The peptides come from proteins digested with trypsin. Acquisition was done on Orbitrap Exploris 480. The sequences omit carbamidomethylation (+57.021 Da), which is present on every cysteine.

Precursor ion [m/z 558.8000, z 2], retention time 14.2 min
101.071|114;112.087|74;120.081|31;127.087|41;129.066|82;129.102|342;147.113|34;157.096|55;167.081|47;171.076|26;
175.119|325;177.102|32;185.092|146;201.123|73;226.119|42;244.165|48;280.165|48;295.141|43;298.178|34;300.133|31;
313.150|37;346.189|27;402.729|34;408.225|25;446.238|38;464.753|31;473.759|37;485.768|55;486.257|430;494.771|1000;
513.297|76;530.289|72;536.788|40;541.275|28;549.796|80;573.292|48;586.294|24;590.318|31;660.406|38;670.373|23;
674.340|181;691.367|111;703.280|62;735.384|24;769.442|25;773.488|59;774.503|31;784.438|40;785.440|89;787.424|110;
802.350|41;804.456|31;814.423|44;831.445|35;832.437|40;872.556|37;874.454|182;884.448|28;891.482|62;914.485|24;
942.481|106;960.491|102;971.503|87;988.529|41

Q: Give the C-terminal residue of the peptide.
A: It is arginine (R).

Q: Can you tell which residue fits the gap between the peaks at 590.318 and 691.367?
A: Gap 101.049: threonine (T), residue mass 101.048.

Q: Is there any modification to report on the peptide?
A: No reportable modification.

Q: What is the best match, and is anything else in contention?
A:
#1 GAPSITCVRR: 0.99

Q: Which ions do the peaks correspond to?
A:
- 101.071: a2
- 112.087: R-NH3 immonium
- 129.066: b2
- 157.096: internal PS-CO
- 167.081: internal PS-H2O
- 175.119: y1
- 185.092: internal PS
- 201.123: internal SI
- 226.119: b3
- 280.165: internal PSI-H2O
- 295.141: b4-H2O
- 298.178: internal PSI
- 313.150: b4
- 346.189: y5 2+
- 402.729: y6 2+
- 408.225: b5-H2O
- 485.768: y8-H2O 2+
- 486.257: y8-NH3 2+
- 494.771: y8 2+
- 530.289: y9 2+
- 549.796: parent-H2O 2+
- 573.292: y4-NH3
- 590.318: y4
- 674.340: y5-NH3
- 691.367: y5
- 787.424: y6-NH3
- 804.456: y6
- 874.454: y7-NH3
- 891.482: y7
- 914.485: a9
- 942.481: b9
- 971.503: y8-NH3
- 988.529: y8

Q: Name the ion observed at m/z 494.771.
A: At m/z 494.771 the ion is y8 2+, which denotes the last 8 residues (PSITCVRR), charge 2+.